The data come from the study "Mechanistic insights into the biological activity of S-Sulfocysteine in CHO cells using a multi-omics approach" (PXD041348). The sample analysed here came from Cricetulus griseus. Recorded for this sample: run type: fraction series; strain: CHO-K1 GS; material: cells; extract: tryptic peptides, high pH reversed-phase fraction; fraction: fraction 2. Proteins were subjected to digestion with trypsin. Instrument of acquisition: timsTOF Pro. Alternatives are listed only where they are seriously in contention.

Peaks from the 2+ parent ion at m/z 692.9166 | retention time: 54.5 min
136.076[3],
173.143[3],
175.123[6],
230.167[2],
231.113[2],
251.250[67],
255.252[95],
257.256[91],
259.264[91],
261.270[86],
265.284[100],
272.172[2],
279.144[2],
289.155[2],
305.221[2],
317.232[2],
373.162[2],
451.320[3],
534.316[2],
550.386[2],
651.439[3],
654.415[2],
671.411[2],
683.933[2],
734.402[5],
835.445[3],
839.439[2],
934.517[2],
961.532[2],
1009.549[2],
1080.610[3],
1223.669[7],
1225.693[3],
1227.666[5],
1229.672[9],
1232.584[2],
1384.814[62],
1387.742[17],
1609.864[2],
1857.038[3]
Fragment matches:
| m/z | ion |
|---|---|
| 451.320 | y1 |
| 550.386 | y2 |
| 651.439 | y3 |
| 534.316 | b2 |
| 734.402 | b4 |
| 835.445 | b5 |
| 934.517 | b6 |
Possible sequences:
  [TMTpro]-TQAETVK[TMTpro] | fairly confident
PTMs: a TMTpro tag on the N-terminus and a TMTpro tag on K7; Theoretical neutral mass: 1383.8219 Da; Backbone bonds with an ion: 4 of 6; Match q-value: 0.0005; Species: Cricetulus griseus; Residues whose order the peaks leave open: T1-Q2, A3-E4